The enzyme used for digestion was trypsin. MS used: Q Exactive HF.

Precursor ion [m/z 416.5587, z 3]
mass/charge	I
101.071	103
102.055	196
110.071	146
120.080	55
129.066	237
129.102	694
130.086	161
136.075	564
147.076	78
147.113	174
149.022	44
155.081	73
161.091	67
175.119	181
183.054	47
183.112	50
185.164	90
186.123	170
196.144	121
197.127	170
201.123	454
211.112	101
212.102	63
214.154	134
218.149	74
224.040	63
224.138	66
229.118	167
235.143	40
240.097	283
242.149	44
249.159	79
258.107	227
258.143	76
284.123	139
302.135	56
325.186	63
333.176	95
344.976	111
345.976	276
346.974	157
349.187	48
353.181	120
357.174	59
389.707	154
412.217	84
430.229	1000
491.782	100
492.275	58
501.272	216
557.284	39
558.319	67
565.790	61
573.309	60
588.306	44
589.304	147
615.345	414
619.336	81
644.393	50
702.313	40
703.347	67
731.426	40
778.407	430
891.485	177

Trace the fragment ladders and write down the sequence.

A neutral mass of 1246.654 Da follows from the precursor at m/z 416.5587 with charge 3+.

y series, C-terminal end first, starting from the mass of water plus a proton (19.018):
y1 147.113: +128.095 = K
y ion 333.176: +186.063 = possibly W, or A + D, or E + G
y ion 430.229: +97.053 = P
y ion 558.319: +128.090 = K
y ion 615.345: +57.026 = G
y ion 778.407: +163.062 = Y
y ion 891.485: +113.078 = L/I
MH+ - last y ion: 356.18 = an unresolved gap

b ladder, starting at 1.007 for a proton, read from the N-terminus:
b2 229.118: +228.111 = possibly D + L/I, or E + V, or M + P
b3 357.174: +128.056 = Q

So far the sequence reads [gap 228.111]QLYGKP[gap 186.063]K, with masses in place of the unread parts. Read L as L or I.

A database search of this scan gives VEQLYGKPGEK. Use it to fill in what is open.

Gap 228.111 -> VE (228.111)
Gap 186.063 -> GE (186.064)
Total: 1246.656 Da calculated, 1246.654 Da from the precursor.

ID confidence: very strong
Assignments: 147.113 = y1 | 333.176 = y3 | 430.229 = y4 | 558.319 = y5 | 615.345 = y6 | 778.407 = y7 | 389.707 = y7 2+ | 891.485 = y8 | 229.118 = b2 | 357.174 = b3 | 129.102 = y1-H2O | 130.086 = y1-NH3 | 258.143 = y2-H2O | 412.217 = y4-H2O | 501.272 = y9-H2O 2+ | 565.790 = y10-H2O 2+ | 201.123 = a2 | 155.081 = internal PG | 186.123 = internal GK | 214.154 = internal QL-CO | 240.097 = internal EQ-H2O | 242.149 = internal QL | 258.107 = internal EQ | 284.123 = internal PGE | 349.187 = internal YGK | 101.071 = Q immonium | 102.055 = E immonium | 136.075 = Y immonium